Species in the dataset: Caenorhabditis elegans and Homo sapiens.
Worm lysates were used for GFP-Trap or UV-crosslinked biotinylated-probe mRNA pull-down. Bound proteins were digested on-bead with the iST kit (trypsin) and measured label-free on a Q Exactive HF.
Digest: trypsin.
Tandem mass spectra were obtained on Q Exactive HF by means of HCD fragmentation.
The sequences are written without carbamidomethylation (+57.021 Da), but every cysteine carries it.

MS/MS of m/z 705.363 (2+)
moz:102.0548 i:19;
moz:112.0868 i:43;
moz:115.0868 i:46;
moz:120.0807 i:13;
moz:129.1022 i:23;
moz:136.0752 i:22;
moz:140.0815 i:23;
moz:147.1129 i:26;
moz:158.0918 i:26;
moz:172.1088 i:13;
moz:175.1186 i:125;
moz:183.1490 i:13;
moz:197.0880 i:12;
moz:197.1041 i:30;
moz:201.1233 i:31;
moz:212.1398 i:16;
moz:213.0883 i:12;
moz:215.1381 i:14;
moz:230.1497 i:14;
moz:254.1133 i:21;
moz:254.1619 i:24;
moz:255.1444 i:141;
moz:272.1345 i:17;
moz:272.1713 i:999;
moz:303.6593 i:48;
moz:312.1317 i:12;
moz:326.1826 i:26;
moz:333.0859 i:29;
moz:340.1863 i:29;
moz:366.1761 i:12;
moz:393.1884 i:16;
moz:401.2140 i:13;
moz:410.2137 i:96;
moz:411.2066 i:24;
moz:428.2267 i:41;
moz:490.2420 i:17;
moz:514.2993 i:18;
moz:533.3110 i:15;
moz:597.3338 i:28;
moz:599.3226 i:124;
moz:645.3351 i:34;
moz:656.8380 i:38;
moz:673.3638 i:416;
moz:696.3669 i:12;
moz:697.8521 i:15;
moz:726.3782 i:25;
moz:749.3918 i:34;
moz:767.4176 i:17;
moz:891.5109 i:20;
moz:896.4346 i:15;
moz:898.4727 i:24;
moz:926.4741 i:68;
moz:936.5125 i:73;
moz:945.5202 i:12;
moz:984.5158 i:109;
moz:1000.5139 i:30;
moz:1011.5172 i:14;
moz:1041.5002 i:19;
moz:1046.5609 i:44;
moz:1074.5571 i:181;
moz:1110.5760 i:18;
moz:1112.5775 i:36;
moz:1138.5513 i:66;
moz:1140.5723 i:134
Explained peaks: 175.12 y1 +R, 272.17 y2 +P, 401.21 y3 +E, 514.30 y4 +I, 1000.51 y8, 254.11 b3 +VN[Ammonia-loss]G, 410.21 b4 +R, 749.39 b7 +PLE, 896.43 b8 +M[Oxidation], 1138.55 b10 +IE, 158.09 y1-NH3, 254.16 y2-H2O, 255.14 y2-NH3, 597.33 y5-CH4SO, 726.38 y6-CH4SO, 936.51 y8-CH4SO, 393.19 b4-NH3, 490.24 b5-NH3, 945.52 b9-CH4SO, 1074.56 b10-CH4SO, 673.36 p-CH4SO^2, 340.19 internal PLE, 102.05 immonium E, 112.09 immonium R-NH3
Putative peptide: VN[Ammonia-loss]GRPLEM[Oxidation]IEPR (medium)
Observed mass: 1408.711 Da